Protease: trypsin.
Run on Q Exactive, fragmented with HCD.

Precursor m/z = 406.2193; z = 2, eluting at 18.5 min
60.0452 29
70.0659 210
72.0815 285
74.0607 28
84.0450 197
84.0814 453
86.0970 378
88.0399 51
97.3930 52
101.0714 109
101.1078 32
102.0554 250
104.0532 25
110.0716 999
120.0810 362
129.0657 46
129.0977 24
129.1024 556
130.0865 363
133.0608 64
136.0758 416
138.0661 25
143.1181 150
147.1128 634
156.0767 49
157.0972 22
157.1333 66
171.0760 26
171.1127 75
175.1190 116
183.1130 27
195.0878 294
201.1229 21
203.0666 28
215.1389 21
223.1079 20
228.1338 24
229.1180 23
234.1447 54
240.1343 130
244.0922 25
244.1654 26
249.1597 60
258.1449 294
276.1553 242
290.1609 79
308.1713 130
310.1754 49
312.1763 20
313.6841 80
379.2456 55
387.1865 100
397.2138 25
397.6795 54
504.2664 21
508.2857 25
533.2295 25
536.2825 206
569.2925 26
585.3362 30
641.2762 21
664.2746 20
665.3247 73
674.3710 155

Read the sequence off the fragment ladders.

For the precursor at m/z 406.2193 in charge state 2+, the neutral mass is 810.424 Da.

Reading the y ions from the C-terminus, with water plus a proton (19.018) as the start:
y1 147.1128: +128.0950 = K
y2 276.1553: +129.0425 = E
y4 504.2664: +228.1111 = a mass that would fit D + L/I, or E + V, or M + P
y6 674.3710: +170.1046 = a mass that would fit A + V, or G + L/I
MH+ minus the last y ion: 137.06 = H

Here is the b series, read from the N-terminus and starting from a proton (1.007):
b2 195.0878: +194.0805 = a mass that would fit G + H
b3 308.1713: +113.0835 = L/I
b5 536.2825: +228.1112 = a mass that would fit D + L/I, or E + V, or M + P
b6 665.3247: +129.0422 = E
Mass difference, last b ion to MH+ minus H2O: 128.10 = K

b 195.0878 plus y 674.3710 differs from the neutral mass plus two protons by 57.02 = G

These singly charged ions give only part of the sequence: HGL<228.1112>EK. I and L are not distinguished.

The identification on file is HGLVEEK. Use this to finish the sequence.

Gap 228.1112 -> VE (228.111)
Peptide mass: 810.424 Da (calculated).

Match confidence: 0.95
Peak identities: {"147.1128": "y1", "276.1553": "y2", "504.2664": "y4", "674.3710": "y6", "195.0878": "b2", "308.1713": "b3", "536.2825": "b5", "665.3247": "b6", "129.1024": "y1-H2O", "130.0865": "y1-NH3", "258.1449": "y2-H2O", "387.1865": "y3-H2O", "290.1609": "b3-H2O", "508.2857": "a5", "397.2138": "precursor-H2O²⁺", "143.1181": "internal GL-CO", "171.1127": "internal GL", "201.1229": "internal VE-CO", "229.1180": "internal VE", "72.0815": "immonium V", "84.0450": "immonium E-H2O", "84.0814": "immonium K-NH3", "86.0970": "immonium L/I", "101.1078": "immonium K", "102.0554": "immonium E", "110.0716": "immonium H"}